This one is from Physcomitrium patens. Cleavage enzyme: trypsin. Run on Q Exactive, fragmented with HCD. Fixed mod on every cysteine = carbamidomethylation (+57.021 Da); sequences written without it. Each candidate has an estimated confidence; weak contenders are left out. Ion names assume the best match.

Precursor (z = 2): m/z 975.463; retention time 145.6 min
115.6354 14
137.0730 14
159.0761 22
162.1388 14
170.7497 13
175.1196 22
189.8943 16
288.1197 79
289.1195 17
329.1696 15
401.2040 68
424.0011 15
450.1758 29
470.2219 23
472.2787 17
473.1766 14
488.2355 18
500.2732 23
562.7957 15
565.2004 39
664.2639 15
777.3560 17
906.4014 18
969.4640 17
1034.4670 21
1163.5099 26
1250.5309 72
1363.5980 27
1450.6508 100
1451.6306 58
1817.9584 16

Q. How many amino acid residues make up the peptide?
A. Residue count: 17.

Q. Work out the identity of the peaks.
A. y1 +R (175.1196), y3 +CD (450.1758), y4 +D (565.2004), y5 +V (664.2639), y6 +L (777.3560), y7 +E (906.4014), y8 +Q (1034.4670), y9 +E (1163.5099), y10 +S (1250.5309), y11 +L (1363.5980), y12 +S (1450.6508), b2 +TG (159.0761), b3 +E (288.1197), b4 +L (401.2040), b5 +V (500.2732), a5 (472.2787)

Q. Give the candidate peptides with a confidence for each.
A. {"TGELVSLSEQELVDCDR": "99%"}

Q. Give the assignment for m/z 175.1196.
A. The ion at m/z 175.1196 is y1, corresponding to the last residue (R), charge 1+.

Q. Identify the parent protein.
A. Uncharacterized protein (LOC112285750, A9TQ45), residues 172 to 188.